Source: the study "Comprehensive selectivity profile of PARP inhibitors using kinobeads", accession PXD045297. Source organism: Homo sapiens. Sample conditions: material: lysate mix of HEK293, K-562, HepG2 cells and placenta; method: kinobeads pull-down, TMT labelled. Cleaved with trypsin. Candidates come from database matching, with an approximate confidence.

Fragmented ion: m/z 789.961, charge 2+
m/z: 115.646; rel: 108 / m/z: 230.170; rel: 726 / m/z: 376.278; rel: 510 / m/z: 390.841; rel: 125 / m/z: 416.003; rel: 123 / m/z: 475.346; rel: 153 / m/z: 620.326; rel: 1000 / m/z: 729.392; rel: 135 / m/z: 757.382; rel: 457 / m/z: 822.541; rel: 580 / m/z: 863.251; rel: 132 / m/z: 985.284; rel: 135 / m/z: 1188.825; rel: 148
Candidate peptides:
* [TMT6plex]-QFDHPHIVK[TMT6plex] (0.99)
Calculated monoisotopic mass: 1577.9084 Da; Explained intensity: 82%; Bonds covered: 4 of 8; Source protein: Focal adhesion kinase 1 (PTK2, Q05397); Protein's organism: Homo sapiens
Assignments: b3 at 620.326, whole tag at 230.170, y5 at 822.541, y1 at 376.278, b4 at 757.382, y2 at 475.346, a4 at 729.392